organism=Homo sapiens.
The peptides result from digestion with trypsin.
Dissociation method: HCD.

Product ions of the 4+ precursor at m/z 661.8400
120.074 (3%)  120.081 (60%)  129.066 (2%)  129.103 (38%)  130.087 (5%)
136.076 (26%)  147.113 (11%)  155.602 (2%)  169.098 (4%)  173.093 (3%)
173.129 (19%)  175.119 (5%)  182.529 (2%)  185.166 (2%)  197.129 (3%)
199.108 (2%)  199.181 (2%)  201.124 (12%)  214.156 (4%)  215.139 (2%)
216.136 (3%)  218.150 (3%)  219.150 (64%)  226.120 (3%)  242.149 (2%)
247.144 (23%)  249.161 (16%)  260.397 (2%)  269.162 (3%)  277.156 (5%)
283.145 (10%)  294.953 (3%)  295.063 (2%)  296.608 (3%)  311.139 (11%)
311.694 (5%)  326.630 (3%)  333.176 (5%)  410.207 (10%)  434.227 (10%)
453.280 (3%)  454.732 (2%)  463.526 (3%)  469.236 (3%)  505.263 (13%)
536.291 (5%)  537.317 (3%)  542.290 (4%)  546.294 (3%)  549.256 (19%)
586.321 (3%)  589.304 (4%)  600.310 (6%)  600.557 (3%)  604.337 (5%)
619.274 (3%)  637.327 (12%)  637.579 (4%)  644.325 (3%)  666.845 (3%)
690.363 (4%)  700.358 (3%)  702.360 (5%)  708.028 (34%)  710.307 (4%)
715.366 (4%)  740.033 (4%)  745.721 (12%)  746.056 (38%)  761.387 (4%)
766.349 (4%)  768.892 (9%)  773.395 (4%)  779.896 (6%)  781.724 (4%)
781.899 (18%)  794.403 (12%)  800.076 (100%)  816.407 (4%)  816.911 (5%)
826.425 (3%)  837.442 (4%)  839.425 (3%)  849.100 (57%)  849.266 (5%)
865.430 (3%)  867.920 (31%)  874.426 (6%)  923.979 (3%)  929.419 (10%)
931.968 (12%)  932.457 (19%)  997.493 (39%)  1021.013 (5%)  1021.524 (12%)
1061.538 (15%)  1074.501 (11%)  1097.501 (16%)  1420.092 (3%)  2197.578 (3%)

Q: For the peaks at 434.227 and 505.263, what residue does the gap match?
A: A residue mass of 71.037, that of alanine (A), matches the observed gap of 71.036.

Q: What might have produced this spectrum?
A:
#1 VFYLKMKGDYYRYLAEVATGEK (0.90)

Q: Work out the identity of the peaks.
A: 120.081 immonium F, 129.103 y1-H2O, 130.087 y1-NH3, 136.076 immonium Y, 147.113 y1, 173.093 int(AT), 219.150 a2, 247.144 b2, 249.161 int(YL-CO), 277.156 int(YL), 283.145 int(FY-CO), 311.139 int(FY), 333.176 y3, 410.207 b3, 434.227 y4, 505.263 y5, 536.291 int(YLKM), 586.321 y6-H2O, 600.310 y20 4+, 600.557 y20 4+ isotope, 604.337 y6, 700.358 y12 2+, 708.028 y18 3+, 715.366 y7-H2O, 745.721 y19 3+, 781.899 y13 2+, 800.076 y20 3+, 849.100 y21 3+, 867.920 y15 2+, 931.968 y16 2+, 997.493 y17 2+, 1021.013 b16 2+, 1021.524 b16 2+ isotope, 1061.538 y18 2+